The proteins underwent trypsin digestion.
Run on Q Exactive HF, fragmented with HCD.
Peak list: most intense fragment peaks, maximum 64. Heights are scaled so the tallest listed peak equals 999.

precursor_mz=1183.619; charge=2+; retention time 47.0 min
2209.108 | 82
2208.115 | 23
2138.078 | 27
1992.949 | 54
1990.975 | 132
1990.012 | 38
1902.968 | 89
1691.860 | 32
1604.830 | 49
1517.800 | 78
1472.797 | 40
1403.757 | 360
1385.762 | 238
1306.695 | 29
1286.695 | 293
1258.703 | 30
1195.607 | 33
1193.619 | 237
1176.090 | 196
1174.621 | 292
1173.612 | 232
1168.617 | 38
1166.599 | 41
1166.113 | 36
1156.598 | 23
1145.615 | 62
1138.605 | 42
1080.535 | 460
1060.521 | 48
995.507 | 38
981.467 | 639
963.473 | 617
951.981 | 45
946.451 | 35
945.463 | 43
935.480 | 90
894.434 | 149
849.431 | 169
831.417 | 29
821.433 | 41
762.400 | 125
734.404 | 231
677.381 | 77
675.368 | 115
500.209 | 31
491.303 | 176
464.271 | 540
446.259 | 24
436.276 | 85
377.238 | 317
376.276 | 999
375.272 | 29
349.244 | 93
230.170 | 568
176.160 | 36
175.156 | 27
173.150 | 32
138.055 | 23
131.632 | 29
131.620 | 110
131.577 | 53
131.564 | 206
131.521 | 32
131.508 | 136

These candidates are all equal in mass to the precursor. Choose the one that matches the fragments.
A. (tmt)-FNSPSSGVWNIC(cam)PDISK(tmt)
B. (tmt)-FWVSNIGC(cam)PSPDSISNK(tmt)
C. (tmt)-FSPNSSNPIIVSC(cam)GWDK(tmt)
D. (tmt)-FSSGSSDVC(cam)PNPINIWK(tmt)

Candidate C: (tmt)-FSPNSSNPIIVSC(cam)GWDK(tmt). Matches among the b and y ions: 11 for A, 7 for B, 27 for C and 8 for D.

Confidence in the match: 99%
Identified fragments: 376.276 = y1, 491.303 = y2, 677.381 = y3, 734.404 = y4, 894.434 = y5, 981.467 = y6, 1080.535 = y7, 1193.619 = y8, 1306.695 = y9, 1403.757 = y10, 1517.800 = y11, 1604.830 = y12, 1691.860 = y13, 1902.968 = y15, 951.981 = y15++, 995.507 = y16++, 377.238 = b1, 464.271 = b2, 675.368 = b4, 762.400 = b5, 849.431 = b6, 963.473 = b7, 1060.521 = b8, 1173.612 = b9, 1286.695 = b10, 1385.762 = b11, 1472.797 = b12, 446.259 = b2-H2O, 831.417 = b6-H2O, 945.463 = b7-H2O, 946.451 = b7-NH3, 349.244 = a1, 436.276 = a2, 821.433 = a6, 935.480 = a7, 1145.615 = a9, 1258.703 = a10, 500.209 = internal PNSSN, 230.170 = whole tag, 1174.621 = b9 isotope